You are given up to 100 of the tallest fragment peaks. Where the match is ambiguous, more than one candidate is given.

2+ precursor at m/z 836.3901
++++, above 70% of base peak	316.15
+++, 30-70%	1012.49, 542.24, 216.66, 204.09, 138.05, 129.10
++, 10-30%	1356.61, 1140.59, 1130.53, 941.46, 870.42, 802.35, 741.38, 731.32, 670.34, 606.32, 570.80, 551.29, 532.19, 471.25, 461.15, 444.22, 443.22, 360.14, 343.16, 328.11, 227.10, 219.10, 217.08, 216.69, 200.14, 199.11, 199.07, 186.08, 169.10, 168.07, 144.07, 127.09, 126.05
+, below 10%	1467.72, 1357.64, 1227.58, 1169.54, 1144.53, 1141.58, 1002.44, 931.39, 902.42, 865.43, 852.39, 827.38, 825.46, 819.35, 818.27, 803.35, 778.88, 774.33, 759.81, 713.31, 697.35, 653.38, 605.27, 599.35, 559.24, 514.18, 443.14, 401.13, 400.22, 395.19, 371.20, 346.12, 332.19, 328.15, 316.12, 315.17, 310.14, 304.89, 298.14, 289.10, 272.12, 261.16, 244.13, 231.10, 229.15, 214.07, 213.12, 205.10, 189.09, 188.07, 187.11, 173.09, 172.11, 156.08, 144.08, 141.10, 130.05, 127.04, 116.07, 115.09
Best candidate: DTEDAKAAEAKPEPAE [confident]
Mods: none; Mass error: +1.3 ppm; Intensity explained: 53%; Bond coverage: 14 of 15; Protein: Uncharacterized protein (HERILL_LOCUS12798, A0A7R8YZB4); Species: Hermetia illucens; Neutral mass: 1670.766 Da; Residues the ladder does not order: A15-E16
Ions assigned: 219.10 [y2]; 316.15 [y3]; 542.24 [y5]; 670.34 [y6]; 741.38 [y7]; 870.42 [y8]; 941.46 [y9]; 1012.49 [y10]; 1140.59 [y11]; 570.80 [y11 2+]; 606.32 [y12 2+]; 778.88 [y15 2+]; 217.08 [b2]; 346.12 [b3]; 461.15 [b4]; 532.19 [b5]; 731.32 [b7]; 802.35 [b8]; 931.39 [b9]; 1002.44 [b10]; 1130.53 [b11]; 1227.58 [b12]; 1356.61 [b13]; 130.05 [y1-H2O]; 298.14 [y3-H2O]; 199.07 [b2-H2O]; 328.11 [b3-H2O]; 443.14 [b4-H2O]; 514.18 [b5-H2O]; 713.31 [b7-H2O]; 189.09 [a2]; 827.38 [p-H2O 2+]; 141.10 [int PA-CO]; 169.10 [int PA]; 199.11 [int PE-CO]; 200.14 [int AK]; 227.10 [int PE]; 231.10 [int TE]; 272.12 [int AAE]; 315.17 [int DAK]; 316.12 [int EDA]; 343.16 [int AAEA]; 395.19 [int PEPA]; 400.22 [int KAAE]

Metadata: The sample is from Hermetia illucens. Digestion protocol: none (no protease). Which instrument and fragmentation? Q Exactive HF-X and HCD.